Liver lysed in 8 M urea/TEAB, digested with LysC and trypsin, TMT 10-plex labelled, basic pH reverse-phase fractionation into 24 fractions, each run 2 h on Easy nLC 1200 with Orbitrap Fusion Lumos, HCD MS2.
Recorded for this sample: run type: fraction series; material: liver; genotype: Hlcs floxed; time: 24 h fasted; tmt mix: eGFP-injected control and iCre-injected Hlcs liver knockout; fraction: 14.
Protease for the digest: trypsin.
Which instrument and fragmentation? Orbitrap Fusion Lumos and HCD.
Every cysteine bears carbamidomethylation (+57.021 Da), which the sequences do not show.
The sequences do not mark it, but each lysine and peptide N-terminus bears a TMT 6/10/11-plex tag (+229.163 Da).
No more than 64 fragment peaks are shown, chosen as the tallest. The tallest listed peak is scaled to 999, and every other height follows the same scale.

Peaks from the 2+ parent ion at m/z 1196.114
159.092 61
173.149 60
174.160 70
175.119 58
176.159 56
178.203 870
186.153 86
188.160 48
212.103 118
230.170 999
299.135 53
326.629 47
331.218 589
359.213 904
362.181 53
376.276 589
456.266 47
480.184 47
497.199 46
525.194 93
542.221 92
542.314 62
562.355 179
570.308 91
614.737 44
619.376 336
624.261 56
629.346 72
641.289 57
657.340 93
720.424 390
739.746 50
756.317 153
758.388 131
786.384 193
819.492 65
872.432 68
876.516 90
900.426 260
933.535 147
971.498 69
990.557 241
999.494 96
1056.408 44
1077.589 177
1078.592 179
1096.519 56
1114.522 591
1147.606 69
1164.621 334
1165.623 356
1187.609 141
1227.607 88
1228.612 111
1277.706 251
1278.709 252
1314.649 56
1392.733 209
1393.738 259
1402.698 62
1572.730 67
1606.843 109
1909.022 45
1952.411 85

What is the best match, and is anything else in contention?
{"EPNSENVDISSGGGVTGWK": 0.99}

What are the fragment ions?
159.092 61 imm(W)
173.149 60 n/a
174.160 70 n/a
175.119 58 n/a
176.159 56 n/a
178.203 870 n/a
186.153 86 n/a
188.160 48 n/a
212.103 118 int. PN
230.170 999 intact tag
299.135 53 int. PNS
326.629 47 n/a
331.218 589 a1
359.213 904 b1
362.181 53 n/a
376.276 589 y1
456.266 47 b2
480.184 47 n/a
497.199 46 n/a
525.194 93 n/a
542.221 92 int. PNSEN
542.314 62 a3
562.355 179 y2
570.308 91 b3
614.737 44 n/a
619.376 336 y3
624.261 56 n/a
629.346 72 a4
641.289 57 int. PNSENV
657.340 93 b4
720.424 390 y4
739.746 50 n/a
756.317 153 n/a
758.388 131 a5
786.384 193 b5
819.492 65 y5
872.432 68 a6
876.516 90 y6
900.426 260 b6
933.535 147 y7
971.498 69 a7
990.557 241 y8
999.494 96 b7
1056.408 44 n/a
1077.589 177 y9
1078.592 179 y9 13C
1096.519 56 b8-H2O
1114.522 591 b8
1147.606 69 n/a
1164.621 334 y10
1165.623 356 y10 13C
1187.609 141 precursor-NH3 2+
1227.607 88 b9
1228.612 111 b9 13C
1277.706 251 y11
1278.709 252 y11 13C
1314.649 56 b10
1392.733 209 y12
1393.738 259 y12 13C
1402.698 62 n/a
1572.730 67 b14
1606.843 109 n/a
1909.022 45 n/a
1952.411 85 n/a

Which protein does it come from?
Ras-related protein Rab-10 (Rab10, P61027), residues 178 to 196.

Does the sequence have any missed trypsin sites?
None were missed.

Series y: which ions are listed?
y1, y2, y3, y4, y5, y6, y7, y8, y9, y10, y11 and y12.